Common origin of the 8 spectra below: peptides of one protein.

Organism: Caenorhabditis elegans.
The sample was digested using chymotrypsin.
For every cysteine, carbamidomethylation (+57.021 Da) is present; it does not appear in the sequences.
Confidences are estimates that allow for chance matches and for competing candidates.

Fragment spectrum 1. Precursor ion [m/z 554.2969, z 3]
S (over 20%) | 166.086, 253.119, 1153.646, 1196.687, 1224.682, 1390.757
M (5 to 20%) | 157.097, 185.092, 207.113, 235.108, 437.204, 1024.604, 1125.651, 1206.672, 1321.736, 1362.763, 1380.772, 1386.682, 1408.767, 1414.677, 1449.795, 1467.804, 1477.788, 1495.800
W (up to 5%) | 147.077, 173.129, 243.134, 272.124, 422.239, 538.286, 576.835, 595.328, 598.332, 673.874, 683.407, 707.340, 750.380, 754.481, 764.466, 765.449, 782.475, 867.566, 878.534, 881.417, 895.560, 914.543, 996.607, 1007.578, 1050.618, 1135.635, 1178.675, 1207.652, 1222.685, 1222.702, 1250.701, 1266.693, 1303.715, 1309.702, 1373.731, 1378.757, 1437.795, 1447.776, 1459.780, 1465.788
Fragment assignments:
y1 +F	166.086
y2 +S	253.119
y4 +PS	437.204
b5	683.407
b6 +V	782.475
b7 +I	895.560
b8 +E	1024.604
b9 +E	1153.646
b10 +A	1224.682
b11 +P	1321.736
b12 +S	1408.767
b13 +S	1495.800
y2-H2O	235.108
b4-NH3	538.286
b6-H2O	764.466
b6-NH3	765.449
b7-NH3	878.534
b8-NH3	1007.578
b9-H2O	1135.635
b10-H2O	1206.672
b10-NH3	1207.652
b11-H2O	1303.715
b12-H2O	1390.757
b13-H2O	1477.788
a6	754.481
a7	867.566
a8	996.607
a9	1125.651
a10	1196.687
a12	1380.772
a13	1467.804
internal PS-CO	157.097
internal PS	185.092
internal IE	243.134
internal PSS	272.124
Leading candidate: RRNQKVIEEAPSSF
Posterior probability: 99%

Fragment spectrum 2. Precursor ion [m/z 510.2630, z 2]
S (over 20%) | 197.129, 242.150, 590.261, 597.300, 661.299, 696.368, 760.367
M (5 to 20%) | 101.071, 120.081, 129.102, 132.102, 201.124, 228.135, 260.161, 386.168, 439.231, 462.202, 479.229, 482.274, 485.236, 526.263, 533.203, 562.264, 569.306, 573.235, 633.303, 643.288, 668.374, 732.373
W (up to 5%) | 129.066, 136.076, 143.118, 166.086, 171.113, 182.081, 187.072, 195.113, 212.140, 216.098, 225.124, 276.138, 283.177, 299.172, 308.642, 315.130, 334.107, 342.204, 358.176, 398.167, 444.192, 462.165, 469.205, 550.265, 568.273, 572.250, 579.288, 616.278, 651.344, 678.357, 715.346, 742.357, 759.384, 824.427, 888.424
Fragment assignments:
y1 +L	132.102
y2 +Q	260.161
b2 +KM(+15.99)	276.138
b4 +GE	462.202
b5 +Q	590.261
b6 +A	661.299
b7 +V	760.367
b8 +Q	888.424
y2-H2O	242.150
y3-NH3	342.204
b2-CH4SO	212.140
b4-H2O	444.192
b5-CH4SO	526.263
b5-H2O	572.250
b5-NH3	573.235
b6-CH4SO	597.300
b6-H2O	643.288
b7-CH4SO	696.368
b7-H2O	742.357
b8-CH4SO	824.427
a5	562.264
a6	633.303
a7	732.373
internal QAV	299.172
internal GEQ	315.130
internal M(+15.99)GE	334.107
internal GEQA	386.168
internal M(+15.99)GEQ	462.165
imm(Q)	101.071
Leading candidate: KM(+15.99)GEQAVQL
Posterior probability: 99%

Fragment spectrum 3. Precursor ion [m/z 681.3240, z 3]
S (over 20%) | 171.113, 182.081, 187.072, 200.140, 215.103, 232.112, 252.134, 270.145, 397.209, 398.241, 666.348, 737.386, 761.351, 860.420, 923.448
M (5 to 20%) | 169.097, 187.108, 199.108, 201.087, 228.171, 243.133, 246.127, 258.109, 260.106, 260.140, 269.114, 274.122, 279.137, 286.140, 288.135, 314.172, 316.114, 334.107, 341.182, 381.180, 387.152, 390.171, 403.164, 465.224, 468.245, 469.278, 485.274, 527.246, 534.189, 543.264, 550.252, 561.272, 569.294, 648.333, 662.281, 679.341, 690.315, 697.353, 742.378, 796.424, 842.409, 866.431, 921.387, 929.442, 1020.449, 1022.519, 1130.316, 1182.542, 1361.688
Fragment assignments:
y1 +Y	182.081
y2 +S	269.114
y3 +K	397.209
y3++	199.108
y4 +A	468.245
y5 +T	569.294
y6 +P	666.348
y7 +A	737.386
y8 +E	866.431
y9 +G	923.448
y10 +V	1022.519
y11 +C	1182.542
b2 +VK	228.171
b5 +M(+15.99)AD	561.272
b6 +E	690.315
b7 +A	761.351
b7++	381.180
b8 +V	860.420
b9 +C	1020.449
y6-H2O	648.333
b5-H2O	543.264
b7-CH4SO	697.353
b8-CH4SO	796.424
b8-H2O	842.409
internal AP	169.097
internal AV	171.113
internal AD	187.072
internal AK	200.140
internal EA	201.087
internal VC-CO	232.112
internal APT-H2O	252.134
internal GEA	258.109
internal VC	260.106
internal APT	270.145
internal VGE	286.140
internal ADE	316.114
internal M(+15.99)AD	334.107
internal APTA	341.182
internal ADEA	387.152
internal PTAK	398.241
internal PTAKS	485.274
Leading candidate: VKM(+15.99)ADEAVCVGEAPTAKSY
Posterior probability: 99%

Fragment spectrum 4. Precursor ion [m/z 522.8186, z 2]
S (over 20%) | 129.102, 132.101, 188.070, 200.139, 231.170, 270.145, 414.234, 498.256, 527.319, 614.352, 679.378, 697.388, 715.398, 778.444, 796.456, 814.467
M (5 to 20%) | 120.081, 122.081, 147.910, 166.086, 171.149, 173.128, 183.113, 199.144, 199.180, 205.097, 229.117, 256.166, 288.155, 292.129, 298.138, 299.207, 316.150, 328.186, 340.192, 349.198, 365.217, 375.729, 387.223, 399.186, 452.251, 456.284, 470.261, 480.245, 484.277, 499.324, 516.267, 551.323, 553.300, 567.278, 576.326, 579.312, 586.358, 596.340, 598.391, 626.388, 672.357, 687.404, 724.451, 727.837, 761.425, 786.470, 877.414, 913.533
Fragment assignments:
y1 +L	132.101
y2 +V	231.170
b2 +AK	200.139
b3 +V	299.207
b4 +D	414.234
b5 +L	527.319
b6 +S	614.352
b7 +T	715.398
b8 +V	814.467
b9 +V	913.533
b2-NH3	183.113
b6-H2O	596.340
b7-H2O	697.388
b7-H2O++	349.198
b8-H2O	796.456
a5	499.324
a6	586.358
a7	687.404
a8	786.470
internal VV-CO	171.149
internal VV	199.144
internal DL	229.117
internal STV-H2O	270.145
internal STV	288.155
internal DLS-H2O	298.138
internal DLS	316.150
internal VDL	328.186
internal STVV	387.223
internal KVDL	456.284
Leading candidate: AKVDLSTVVL
Posterior probability: 99%

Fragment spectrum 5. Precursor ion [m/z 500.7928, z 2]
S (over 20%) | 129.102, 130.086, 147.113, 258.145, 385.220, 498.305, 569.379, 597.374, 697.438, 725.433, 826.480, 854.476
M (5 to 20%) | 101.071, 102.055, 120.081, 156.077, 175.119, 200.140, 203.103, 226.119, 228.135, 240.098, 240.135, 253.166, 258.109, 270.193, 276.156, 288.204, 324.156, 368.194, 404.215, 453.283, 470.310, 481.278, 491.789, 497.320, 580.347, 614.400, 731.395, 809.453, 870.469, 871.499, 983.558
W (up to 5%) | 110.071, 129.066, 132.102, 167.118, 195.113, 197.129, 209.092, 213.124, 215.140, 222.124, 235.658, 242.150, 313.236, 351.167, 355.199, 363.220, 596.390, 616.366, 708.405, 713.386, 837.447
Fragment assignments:
y1 +K	147.113
y2 +E	276.156
y3 +Q	404.215
y5 +IV	616.366
y6 +D	731.395
b2 +LR	270.193
b3 +D	385.220
b4 +I	498.305
b5 +V	597.374
b6 +Q	725.433
b6++	363.220
b7 +E	854.476
y1-H2O	129.102
y1-NH3	130.086
y2-H2O	258.145
y6-H2O	713.386
y7-NH3	870.469
b2-NH3	253.166
b3-NH3	368.194
b4-NH3	481.278
b5-NH3	580.347
b6-NH3	708.405
b7-NH3	837.447
a4	470.310
a5	569.379
a6	697.438
a7	826.480
parent-H2O++	491.789
internal VQ-CO	200.140
internal VQ	228.135
internal QE-H2O	240.098
internal QE	258.109
imm(Q)	101.071
imm(E)	102.055
Leading candidate: LRDIVQEK
Posterior probability: 99%

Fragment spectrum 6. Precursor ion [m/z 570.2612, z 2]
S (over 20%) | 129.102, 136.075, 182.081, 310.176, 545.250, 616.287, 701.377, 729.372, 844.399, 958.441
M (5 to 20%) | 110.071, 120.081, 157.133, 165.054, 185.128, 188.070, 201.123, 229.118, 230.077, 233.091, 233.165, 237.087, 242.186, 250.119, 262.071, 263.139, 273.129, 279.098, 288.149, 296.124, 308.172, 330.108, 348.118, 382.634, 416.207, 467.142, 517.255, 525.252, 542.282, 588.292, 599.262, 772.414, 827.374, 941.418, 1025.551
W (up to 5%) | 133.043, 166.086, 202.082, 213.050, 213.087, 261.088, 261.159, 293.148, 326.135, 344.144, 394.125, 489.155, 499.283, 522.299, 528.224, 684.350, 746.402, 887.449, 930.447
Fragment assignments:
y1 +Y	182.081
y2 +N	296.124
b2 +RM	288.149
b3 +Q	416.207
b4 +E	545.250
b4++	273.129
b5 +A	616.287
b6 +L	729.372
b7 +D	844.399
b8 +N	958.441
y2-NH3	279.098
y3-NH3	394.125
b4-NH3	528.224
b5-NH3	599.262
b7-NH3	827.374
b8-NH3	941.418
a4	517.255
a5	588.292
a6	701.377
a8	930.447
internal AL-CO	157.133
internal AL	185.128
internal LD-CO	201.123
internal DN-CO	202.082
internal LD	229.118
internal DN	230.077
imm(Y)	136.075
Leading candidate: RMQEALDNY
Posterior probability: 99%

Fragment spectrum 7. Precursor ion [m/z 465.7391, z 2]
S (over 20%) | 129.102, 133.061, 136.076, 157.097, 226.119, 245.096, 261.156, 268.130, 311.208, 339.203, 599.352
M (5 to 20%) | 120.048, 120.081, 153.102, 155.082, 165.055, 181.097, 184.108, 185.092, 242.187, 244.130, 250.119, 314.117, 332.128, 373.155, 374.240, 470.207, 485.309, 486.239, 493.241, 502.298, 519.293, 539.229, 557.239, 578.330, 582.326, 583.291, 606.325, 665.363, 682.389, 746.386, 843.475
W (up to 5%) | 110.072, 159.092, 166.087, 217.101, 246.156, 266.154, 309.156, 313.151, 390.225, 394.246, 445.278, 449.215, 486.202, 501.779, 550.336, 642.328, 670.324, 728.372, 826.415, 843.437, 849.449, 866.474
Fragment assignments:
y1 +N	133.061
y2 +K	261.156
y3 +I	374.240
y4 +A	445.278
y5 +G	502.298
y6 +P	599.352
y7 +M(+15.99)	746.386
y8 +P	843.437
b2 +SP	185.092
b3 +M(+15.99)	332.128
b5 +PG	486.202
b6 +A	557.239
b7 +I	670.324
y2-NH3	244.130
y6-NH3	582.326
y7-CH4SO	682.389
y8-NH3	826.415
b3-CH4SO	268.130
b3-H2O	314.117
b6-CH4SO	493.241
b6-H2O	539.229
b7-CH4SO	606.325
a2	157.097
a7	642.328
internal PGA	226.119
internal PGAI	339.203
internal M(+15.99)PGA	373.155
internal PM(+15.99)PGA	470.207
internal PM(+15.99)PGAI	583.291
Leading candidate: SPM(+15.99)PGAIKN
Posterior probability: 99%

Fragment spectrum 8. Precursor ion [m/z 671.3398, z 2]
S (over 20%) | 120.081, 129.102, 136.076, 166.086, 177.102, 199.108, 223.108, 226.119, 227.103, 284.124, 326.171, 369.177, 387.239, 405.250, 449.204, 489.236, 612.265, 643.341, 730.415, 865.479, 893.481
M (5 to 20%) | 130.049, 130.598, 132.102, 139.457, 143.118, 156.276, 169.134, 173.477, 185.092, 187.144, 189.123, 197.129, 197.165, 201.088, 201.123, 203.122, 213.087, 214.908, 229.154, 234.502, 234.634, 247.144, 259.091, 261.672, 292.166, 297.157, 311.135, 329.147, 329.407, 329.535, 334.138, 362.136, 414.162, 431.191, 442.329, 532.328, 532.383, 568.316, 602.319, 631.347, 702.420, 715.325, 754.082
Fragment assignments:
y1 +F	166.086
y2 +G	223.108
y4 +PE	449.204
y5 +Y	612.265
b2 +KY	292.166
b3 +L	405.250
b5 +PE	631.347
b6 +V	730.415
b7 +Y	893.481
y3-H2O	334.138
y4-H2O	431.191
b3-H2O	387.239
a6	702.420
a7	865.479
internal PEG	284.124
internal PEV	326.171
internal PEVY	489.236
imm(F)	120.081
imm(Y)	136.076
Leading candidate: KYLPEVYPEGF
Posterior probability: 99%

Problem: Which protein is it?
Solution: Propionyl-CoA carboxylase alpha chain, mitochondrial (pcca-1, Q19842).

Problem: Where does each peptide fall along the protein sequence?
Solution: VKMADEAVCVGEAPTAKSY (89-107), RRNQKVIEEAPSSF (280-293), KMGEQAVQL (301-309), RMQEALDNY (451-459), LRDIVQEK (471-478), KYLPEVYPEGF (488-498), AKVDLSTVVL (650-659), SPMPGAIKN (660-668).

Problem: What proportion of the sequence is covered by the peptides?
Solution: 89 of 724 residues, which is 12%.